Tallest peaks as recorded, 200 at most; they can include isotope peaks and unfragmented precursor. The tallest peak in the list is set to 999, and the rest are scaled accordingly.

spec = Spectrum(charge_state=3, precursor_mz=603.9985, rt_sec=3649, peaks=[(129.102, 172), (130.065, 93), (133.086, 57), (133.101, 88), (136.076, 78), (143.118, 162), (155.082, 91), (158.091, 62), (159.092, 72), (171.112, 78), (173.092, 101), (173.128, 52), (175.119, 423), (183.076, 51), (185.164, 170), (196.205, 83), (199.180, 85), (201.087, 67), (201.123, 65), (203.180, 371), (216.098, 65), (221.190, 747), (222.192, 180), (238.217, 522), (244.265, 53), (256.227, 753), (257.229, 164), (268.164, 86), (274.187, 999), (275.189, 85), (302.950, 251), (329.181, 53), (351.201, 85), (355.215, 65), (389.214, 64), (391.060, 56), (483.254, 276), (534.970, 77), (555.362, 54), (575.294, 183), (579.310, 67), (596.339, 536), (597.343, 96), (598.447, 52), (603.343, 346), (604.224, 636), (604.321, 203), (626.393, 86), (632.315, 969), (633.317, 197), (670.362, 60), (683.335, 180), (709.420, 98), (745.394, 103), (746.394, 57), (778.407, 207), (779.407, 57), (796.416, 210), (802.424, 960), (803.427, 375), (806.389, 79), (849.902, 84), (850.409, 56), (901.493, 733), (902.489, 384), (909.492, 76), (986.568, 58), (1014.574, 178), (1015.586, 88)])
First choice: EAPGLTNILVGLGWDVR
Assignment confidence: 99%
Molecular formula: C82H132N22O24
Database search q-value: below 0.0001
Protein: Tellurium resistance protein terE (terE, Q0RDE6)
Position in protein: 16-32
Organism: Frankia alni
Observed mass: 1808.974 Da
Marked peaks: y2 (274.187), y5 (632.315), y7 (802.424), y8 (901.493), int PGLTNI (596.339), y1 (175.119), y8 13C (902.489), y7 13C (803.427), int PGLTN (483.254), b8 (796.416), b8-H2O (778.407), y5 13C (633.317), y4 (575.294), b7 (683.335), y9 (1014.574), int GL-CO (143.118), y6 (745.394), a2 (173.092), int PGLTNI 13C (597.343), int PG (155.082), y9 13C (1015.586), int PGL (268.164), y2 13C (275.189), int GL (171.112), imm. W (159.092), b2 (201.087), int TN (216.098), y3 (389.214), y1-NH3 (158.091), y6 13C (746.394), b8-H2O 13C (779.407), int LTN (329.181), b2-H2O (183.076)

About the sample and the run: Sample: Frankia alni ACN14a. Proteins briefly run into SDS-PAGE, excised as a single band, trypsin-digested; peptides analysed by nanoLC-MS/MS on a Q Exactive HF. Sample conditions: strain: ACN14a. Protease for the digest: trypsin.